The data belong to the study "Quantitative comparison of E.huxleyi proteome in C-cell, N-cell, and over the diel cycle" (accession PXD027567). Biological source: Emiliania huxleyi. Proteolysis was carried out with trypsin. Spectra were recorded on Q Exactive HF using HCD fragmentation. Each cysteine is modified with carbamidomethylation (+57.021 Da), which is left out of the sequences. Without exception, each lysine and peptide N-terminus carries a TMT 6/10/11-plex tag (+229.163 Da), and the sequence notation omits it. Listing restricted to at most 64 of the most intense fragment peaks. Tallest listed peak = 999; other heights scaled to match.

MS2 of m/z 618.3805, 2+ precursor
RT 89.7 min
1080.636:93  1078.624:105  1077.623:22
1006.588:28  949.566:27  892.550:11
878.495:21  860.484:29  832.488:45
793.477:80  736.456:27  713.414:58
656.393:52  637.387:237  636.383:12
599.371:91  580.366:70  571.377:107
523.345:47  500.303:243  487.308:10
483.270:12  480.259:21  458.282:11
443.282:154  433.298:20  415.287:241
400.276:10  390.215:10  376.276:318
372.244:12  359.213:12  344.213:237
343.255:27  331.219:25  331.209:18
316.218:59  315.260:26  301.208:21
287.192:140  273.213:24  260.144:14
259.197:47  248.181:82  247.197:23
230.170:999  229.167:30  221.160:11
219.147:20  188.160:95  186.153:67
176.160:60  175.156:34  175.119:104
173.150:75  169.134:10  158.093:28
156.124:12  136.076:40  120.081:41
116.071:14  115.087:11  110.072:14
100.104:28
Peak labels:
| m/z | ion |
|---|---|
| 376.28 | y(1) +K |
| 523.35 | y(2) +F |
| 580.37 | y(3) +G |
| 637.39 | y(4) +G |
| 736.46 | y(5) +V |
| 793.48 | y(6) +G |
| 892.55 | y(7) +V |
| 949.57 | y(8) +G |
| 287.19 | b(1) +G |
| 344.21 | b(2) +G |
| 443.28 | b(3) +V |
| 500.30 | b(4) +G |
| 599.37 | b(5) +V |
| 656.39 | b(6) +G |
| 713.41 | b(7) +G |
| 860.48 | b(8) +F |
| 259.20 | a(1) |
| 316.22 | a(2) |
| 415.29 | a(3) |
| 571.38 | a(5) |
| 832.49 | a(8) |
| 120.08 | imm(F) |
| 230.17 | intact tag |
Candidate: GGVGVGGFK 99%
PTMs: only the fixed ones
Formula: C51[13C]8H96N12[15N]2O14
Precursor error: +2.0 ppm
Matched intensity: 72%
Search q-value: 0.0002
Measured neutral mass: 1234.746 Da
Order taken from the database: none